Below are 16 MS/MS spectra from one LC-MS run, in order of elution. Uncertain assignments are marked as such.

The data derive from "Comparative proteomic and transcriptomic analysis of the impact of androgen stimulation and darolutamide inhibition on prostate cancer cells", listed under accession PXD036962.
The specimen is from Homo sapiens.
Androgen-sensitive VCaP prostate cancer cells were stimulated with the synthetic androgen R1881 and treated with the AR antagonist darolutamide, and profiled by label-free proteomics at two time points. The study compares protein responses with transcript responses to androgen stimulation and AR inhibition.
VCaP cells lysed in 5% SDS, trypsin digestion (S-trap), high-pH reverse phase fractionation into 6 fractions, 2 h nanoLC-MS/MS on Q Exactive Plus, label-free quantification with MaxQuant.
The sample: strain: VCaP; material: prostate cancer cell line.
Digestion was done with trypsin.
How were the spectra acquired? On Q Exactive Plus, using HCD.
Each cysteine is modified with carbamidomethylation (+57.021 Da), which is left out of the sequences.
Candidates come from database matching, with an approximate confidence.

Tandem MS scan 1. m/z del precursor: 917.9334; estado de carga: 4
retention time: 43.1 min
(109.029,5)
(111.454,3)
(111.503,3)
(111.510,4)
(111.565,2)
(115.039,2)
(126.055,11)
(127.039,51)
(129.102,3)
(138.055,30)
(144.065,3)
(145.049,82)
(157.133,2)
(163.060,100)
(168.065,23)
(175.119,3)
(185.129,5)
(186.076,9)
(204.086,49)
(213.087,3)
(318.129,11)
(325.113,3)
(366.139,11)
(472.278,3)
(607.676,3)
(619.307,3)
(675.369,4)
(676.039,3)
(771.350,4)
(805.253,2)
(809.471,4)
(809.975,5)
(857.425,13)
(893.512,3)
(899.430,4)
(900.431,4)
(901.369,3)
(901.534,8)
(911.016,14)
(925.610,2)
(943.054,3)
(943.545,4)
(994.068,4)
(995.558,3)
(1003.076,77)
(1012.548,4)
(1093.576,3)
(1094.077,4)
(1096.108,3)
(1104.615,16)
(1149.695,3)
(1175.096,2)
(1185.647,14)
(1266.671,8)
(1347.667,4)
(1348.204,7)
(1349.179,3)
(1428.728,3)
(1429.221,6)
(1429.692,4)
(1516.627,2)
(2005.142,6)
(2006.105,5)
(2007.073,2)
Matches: none found

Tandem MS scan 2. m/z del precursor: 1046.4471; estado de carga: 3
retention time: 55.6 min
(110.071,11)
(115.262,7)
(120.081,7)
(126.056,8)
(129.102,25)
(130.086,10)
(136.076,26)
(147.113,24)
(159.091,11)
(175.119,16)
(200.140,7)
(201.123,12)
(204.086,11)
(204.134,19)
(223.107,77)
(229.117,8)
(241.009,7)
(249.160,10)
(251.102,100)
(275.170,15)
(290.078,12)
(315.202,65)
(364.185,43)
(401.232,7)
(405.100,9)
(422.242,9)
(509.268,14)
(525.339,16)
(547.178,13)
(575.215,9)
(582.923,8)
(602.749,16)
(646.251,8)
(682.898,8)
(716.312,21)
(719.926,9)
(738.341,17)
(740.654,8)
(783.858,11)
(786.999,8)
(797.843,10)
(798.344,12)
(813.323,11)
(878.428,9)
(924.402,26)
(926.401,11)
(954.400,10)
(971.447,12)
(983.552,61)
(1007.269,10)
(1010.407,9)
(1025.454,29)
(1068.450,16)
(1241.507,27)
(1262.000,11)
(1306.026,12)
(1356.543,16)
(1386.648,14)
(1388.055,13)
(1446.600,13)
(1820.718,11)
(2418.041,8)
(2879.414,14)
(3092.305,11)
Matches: none found

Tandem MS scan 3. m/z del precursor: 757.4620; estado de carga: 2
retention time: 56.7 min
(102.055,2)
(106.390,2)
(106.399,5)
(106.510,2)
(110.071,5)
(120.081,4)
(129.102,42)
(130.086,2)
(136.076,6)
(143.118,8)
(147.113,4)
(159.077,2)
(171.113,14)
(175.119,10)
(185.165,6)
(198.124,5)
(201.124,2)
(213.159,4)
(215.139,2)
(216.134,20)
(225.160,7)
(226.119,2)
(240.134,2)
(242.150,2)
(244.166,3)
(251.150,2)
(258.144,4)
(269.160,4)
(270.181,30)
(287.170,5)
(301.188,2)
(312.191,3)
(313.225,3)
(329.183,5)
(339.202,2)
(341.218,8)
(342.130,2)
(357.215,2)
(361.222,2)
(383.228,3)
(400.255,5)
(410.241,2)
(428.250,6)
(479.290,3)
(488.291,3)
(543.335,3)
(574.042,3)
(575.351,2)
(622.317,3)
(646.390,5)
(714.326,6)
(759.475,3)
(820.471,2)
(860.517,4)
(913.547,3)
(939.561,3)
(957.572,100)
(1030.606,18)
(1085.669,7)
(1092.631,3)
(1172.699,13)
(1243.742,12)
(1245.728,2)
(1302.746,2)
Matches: not identified
Seems to contain ions of: IVGSKPLYVALAQR [z=2] - 175.12 -> y1, 213.16 -> b2, 270.18 -> b3, 357.22 -> b4, 820.47 -> y7, 957.57 -> b9, 1030.61 -> y9, 1245.73 -> y11, 1302.75 -> y12

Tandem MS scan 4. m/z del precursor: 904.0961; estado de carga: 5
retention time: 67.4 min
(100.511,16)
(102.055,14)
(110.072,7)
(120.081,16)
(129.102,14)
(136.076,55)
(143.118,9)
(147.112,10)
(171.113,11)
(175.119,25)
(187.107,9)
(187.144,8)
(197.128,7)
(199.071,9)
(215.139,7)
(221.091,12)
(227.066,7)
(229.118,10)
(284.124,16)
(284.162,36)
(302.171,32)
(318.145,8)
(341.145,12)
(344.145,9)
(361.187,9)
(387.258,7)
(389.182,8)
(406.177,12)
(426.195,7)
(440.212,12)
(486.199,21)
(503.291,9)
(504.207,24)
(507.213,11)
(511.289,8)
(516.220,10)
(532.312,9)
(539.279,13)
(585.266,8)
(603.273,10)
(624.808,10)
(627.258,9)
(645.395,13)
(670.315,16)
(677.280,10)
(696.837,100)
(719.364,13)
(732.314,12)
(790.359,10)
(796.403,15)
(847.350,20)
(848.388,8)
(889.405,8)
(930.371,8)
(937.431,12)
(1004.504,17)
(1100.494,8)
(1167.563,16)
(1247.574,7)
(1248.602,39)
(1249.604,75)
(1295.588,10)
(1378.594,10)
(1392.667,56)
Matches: unassigned

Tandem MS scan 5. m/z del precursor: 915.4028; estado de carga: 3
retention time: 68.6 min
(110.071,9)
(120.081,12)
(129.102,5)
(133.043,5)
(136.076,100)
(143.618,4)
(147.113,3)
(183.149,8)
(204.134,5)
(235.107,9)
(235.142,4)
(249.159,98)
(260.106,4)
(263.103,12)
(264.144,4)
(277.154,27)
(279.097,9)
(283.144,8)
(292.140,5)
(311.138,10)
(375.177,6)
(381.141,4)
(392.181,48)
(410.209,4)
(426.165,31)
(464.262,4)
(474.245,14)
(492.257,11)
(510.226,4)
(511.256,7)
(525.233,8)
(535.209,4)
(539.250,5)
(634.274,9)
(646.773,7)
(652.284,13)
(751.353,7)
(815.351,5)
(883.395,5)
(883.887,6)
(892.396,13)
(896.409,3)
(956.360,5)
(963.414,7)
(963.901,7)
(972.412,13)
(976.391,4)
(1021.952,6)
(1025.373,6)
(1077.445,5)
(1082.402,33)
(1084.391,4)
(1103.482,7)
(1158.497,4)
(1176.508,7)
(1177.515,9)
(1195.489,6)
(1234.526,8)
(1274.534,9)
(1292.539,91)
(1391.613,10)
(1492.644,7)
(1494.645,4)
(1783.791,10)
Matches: unidentified

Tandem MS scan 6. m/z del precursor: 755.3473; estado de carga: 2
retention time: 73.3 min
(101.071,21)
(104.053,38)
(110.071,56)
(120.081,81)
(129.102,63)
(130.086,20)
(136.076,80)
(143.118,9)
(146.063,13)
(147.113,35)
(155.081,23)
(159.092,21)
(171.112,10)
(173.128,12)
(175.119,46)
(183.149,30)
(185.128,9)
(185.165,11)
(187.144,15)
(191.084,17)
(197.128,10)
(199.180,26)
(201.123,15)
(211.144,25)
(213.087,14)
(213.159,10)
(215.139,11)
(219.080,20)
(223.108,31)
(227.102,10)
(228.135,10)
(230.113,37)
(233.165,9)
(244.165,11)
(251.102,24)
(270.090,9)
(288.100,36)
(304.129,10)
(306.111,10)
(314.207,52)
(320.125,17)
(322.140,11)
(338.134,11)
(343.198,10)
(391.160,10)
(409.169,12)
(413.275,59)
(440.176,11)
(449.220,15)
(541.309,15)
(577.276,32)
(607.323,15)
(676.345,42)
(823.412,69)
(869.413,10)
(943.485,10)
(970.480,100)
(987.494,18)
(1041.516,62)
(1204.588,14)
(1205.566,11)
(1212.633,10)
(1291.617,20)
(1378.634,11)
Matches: no peptide assigned

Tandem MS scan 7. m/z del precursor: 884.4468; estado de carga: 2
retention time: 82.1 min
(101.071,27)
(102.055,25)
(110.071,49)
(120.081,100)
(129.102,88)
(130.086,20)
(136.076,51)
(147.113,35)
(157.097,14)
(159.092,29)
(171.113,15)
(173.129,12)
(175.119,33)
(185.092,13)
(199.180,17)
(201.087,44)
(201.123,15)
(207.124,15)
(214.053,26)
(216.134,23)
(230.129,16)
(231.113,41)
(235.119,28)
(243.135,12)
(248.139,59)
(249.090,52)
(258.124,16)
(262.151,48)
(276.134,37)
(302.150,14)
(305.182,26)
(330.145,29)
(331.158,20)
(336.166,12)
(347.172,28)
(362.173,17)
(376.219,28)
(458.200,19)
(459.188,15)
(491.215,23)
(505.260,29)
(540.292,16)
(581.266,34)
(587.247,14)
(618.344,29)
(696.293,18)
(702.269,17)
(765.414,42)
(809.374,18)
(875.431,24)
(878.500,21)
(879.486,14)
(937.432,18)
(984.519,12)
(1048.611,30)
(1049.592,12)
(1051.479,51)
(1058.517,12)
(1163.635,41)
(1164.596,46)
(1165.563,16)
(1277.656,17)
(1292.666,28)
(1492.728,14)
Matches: unassigned

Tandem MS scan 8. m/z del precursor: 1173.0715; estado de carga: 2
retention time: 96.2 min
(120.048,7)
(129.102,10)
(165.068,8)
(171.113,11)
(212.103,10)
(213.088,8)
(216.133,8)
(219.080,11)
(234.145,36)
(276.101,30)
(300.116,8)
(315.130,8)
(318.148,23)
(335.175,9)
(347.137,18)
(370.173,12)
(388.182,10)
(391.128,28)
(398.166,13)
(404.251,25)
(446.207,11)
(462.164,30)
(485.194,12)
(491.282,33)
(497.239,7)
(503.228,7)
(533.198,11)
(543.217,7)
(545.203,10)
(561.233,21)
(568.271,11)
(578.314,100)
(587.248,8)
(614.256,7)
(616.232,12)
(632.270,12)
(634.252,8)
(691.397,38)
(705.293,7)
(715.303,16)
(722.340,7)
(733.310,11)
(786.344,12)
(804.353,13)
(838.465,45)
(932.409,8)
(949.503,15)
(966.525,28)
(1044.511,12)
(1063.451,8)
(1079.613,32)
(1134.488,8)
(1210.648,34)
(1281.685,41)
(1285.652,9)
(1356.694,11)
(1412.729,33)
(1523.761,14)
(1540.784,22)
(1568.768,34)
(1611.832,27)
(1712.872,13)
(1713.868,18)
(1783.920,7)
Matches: no confident match

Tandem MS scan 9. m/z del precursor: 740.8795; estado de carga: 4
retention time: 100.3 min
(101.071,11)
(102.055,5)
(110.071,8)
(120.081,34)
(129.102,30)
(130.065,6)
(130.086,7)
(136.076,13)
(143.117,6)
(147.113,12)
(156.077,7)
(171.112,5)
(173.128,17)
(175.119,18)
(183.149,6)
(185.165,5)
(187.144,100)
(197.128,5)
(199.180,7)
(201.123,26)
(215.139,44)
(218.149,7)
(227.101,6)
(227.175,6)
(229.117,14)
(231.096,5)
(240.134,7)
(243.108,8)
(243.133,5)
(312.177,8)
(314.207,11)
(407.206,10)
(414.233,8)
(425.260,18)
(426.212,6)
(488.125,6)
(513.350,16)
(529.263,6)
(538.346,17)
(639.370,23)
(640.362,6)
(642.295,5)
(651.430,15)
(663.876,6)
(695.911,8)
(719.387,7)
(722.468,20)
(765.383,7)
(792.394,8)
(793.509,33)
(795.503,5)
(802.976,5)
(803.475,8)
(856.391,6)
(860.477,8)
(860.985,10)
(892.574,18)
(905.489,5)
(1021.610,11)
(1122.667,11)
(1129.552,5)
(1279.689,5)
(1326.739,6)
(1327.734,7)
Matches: unassigned

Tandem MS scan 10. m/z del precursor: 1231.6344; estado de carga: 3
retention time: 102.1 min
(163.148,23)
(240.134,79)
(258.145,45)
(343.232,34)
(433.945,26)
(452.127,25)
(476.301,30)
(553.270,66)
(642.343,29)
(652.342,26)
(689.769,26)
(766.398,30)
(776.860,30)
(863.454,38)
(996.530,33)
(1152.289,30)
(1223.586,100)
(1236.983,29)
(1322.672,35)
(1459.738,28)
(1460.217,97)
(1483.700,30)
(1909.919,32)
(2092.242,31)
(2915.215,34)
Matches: unidentified

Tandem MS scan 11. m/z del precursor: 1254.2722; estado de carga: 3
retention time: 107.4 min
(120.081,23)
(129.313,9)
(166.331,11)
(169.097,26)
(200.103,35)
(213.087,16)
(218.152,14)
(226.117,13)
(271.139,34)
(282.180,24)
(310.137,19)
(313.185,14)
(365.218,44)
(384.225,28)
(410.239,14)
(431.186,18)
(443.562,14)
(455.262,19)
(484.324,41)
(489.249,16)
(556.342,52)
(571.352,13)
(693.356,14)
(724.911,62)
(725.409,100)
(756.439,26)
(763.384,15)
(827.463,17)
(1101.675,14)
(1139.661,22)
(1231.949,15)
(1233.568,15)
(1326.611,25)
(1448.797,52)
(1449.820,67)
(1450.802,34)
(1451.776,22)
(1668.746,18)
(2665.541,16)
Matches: no confident match

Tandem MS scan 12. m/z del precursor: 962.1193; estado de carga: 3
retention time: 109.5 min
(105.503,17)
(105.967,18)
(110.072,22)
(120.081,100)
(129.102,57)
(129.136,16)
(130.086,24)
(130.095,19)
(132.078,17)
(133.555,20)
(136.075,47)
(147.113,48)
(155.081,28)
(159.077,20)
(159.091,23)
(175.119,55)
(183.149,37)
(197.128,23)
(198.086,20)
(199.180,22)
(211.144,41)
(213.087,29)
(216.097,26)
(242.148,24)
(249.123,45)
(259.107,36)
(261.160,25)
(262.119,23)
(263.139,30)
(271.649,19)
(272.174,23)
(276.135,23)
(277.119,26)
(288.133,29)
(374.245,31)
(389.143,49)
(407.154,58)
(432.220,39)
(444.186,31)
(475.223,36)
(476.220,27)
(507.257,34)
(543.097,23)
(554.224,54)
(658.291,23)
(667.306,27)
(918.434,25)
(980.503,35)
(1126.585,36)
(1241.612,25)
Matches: unassigned

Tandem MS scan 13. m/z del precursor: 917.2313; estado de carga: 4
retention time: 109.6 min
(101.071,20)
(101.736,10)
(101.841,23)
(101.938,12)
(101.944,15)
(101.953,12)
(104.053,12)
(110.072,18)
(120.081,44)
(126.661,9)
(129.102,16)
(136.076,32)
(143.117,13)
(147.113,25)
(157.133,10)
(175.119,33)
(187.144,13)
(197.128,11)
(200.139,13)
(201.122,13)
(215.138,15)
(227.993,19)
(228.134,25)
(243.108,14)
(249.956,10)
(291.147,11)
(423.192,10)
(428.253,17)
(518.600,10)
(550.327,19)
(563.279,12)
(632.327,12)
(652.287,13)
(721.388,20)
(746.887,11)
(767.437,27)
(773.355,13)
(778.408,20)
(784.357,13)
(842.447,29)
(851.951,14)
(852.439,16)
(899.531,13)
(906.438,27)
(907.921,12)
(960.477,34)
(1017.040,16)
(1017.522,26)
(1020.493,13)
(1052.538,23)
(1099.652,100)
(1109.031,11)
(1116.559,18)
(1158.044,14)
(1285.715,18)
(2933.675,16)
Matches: unidentified

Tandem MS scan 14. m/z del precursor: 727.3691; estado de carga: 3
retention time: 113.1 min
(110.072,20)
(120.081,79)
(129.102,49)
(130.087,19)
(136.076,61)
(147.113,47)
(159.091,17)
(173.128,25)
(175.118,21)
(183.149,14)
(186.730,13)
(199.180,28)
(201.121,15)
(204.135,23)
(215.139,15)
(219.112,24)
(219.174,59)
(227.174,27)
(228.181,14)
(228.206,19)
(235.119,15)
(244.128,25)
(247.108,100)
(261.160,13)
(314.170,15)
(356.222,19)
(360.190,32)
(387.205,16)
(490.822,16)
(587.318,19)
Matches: none found

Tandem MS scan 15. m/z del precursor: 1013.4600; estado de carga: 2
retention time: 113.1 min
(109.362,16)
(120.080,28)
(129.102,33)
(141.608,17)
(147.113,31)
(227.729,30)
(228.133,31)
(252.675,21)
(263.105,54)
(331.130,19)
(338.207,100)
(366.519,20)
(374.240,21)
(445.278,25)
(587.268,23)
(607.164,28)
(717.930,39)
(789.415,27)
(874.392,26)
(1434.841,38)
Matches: no reliable match

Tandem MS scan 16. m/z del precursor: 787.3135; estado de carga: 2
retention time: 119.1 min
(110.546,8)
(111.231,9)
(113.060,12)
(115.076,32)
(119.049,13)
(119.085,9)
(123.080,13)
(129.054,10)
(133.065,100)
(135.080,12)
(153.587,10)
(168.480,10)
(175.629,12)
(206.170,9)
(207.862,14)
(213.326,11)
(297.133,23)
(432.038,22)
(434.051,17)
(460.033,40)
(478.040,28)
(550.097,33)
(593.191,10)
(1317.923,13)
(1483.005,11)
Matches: no peptide assigned